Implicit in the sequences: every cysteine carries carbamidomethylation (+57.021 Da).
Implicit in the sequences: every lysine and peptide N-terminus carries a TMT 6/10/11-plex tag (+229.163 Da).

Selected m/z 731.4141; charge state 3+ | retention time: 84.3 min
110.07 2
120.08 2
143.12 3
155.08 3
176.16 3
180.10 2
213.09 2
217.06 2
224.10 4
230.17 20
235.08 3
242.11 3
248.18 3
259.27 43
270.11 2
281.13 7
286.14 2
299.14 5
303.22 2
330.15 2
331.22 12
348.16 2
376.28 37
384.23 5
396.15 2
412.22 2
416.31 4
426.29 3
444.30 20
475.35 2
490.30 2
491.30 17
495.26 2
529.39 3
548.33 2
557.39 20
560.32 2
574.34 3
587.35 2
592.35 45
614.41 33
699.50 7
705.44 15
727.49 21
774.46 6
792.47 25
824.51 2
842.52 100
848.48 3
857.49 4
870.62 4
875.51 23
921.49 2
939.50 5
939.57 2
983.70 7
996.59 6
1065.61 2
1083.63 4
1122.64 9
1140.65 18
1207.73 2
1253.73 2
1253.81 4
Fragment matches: 376.28 [y1+], 491.30 [y2+], 592.35 [y3+], 705.44 [y4+], 792.47 [y5+], 939.50 [y6+], 331.22 [b1+], 444.30 [b2+], 557.39 [b3+], 614.41 [b4+], 727.49 [b5+], 842.52 [b6+], 939.57 [b7+], 996.59 [b8+], 1083.63 [b9+], 1140.65 [b10+], 1253.73 [b11+], 574.34 [y3-H2O+], 774.46 [y5-H2O+], 875.51 [y6-CH4SO+], 921.49 [y6-H2O+], 426.29 [b2-H2O+], 824.51 [b6-H2O+], 1065.61 [b9-H2O+], 1122.64 [b10-H2O+], 303.22 [a1+], 416.31 [a2+], 529.39 [a3+], 699.50 [a5+], 155.08 [internal PG], 213.09 [internal DP], 217.06 [internal M(ox)S-H2O], 224.10 [internal PGS-H2O], 235.08 [internal M(ox)S], 242.11 [internal PGS], 270.11 [internal DPG], 286.14 [internal GID], 299.14 [internal PGSG], 330.15 [internal IM(ox)S-H2O], 348.16 [internal IM(ox)S], 412.22 [internal PGSGI], 230.17 [cleaved tag]
Top hit: TIIGIDPGSGIM(ox)SLTDK
Reliability: very strong
Mods: oxidation on M12
Molecular formula: C90[13C]8H168N20[15N]2O31S
Theoretical neutral mass: 2191.2176 Da
Explained intensity: 83%
Bonds covered: 16 of 16
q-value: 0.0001
Order not shown by the fragments: none

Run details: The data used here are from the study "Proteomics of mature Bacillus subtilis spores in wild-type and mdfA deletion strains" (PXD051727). Species of origin: Bacillus subtilis PY79. Sample conditions: strain: PY79; material: mature spores; extract: high pH reversed-phase peptide fraction; fraction: 5. The digest was prepared with trypsin. Mass spectrometer: Orbitrap Fusion.